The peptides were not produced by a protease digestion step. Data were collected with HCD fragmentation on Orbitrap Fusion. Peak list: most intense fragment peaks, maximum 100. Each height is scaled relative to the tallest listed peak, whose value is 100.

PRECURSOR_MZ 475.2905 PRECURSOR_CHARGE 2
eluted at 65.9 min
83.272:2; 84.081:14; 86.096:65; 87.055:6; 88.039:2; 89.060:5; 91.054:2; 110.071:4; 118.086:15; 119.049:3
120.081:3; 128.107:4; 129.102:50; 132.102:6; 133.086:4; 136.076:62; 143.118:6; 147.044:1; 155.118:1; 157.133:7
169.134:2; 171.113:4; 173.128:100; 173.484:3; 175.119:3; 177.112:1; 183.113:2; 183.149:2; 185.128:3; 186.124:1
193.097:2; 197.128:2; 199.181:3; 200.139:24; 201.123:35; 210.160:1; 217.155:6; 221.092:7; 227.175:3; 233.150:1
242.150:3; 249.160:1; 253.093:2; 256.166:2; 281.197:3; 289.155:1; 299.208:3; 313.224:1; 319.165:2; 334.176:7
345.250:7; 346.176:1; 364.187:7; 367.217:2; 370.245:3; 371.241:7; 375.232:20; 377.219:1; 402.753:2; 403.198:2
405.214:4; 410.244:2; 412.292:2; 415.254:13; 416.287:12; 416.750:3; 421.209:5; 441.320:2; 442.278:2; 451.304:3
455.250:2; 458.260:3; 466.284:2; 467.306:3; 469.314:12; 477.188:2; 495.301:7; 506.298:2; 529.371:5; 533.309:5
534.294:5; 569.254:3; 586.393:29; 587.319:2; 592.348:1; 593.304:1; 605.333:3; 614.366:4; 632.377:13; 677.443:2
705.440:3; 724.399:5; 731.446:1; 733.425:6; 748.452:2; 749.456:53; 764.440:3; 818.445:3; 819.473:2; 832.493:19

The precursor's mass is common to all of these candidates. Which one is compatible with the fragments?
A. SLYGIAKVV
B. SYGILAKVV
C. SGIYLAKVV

Option A: SLYGIAKVV. Tally of matched b and y ions: 17 for A, 12 for B and 12 for C.

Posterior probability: 99%
Peak assignments:
ion	m/z
Imm-K-NH3	84.081
Imm-L/I	86.096
y1	118.086
Imm-Y	136.076
internal-GI-CO	143.118
internal-IA-CO	157.133
internal-GI	171.113
a2	173.128
b2-H2O	183.113
internal-IA	185.128
internal-YG-CO	193.097
internal-AK	200.139
b2	201.123
y2	217.155
internal-YG	221.092
internal-GIA	242.150
internal-AKV	299.208
internal-IAK	313.224
internal-LYG	334.176
y3	345.250
b3-H2O	346.176
b3	364.187
b7^2	367.217
internal-GIAK	370.245
y7^2	375.232
b4-H2O	403.198
internal-YGIA	405.214
internal-IAKV	412.292
y4	416.287
b8^2	416.750
b4	421.209
precursor-H2O^2	466.284
a5	506.298
y5	529.371
b5	534.294
y6	586.393
b6-H2O	587.319
b6	605.333
b7	733.425
y7	749.456
b8	832.493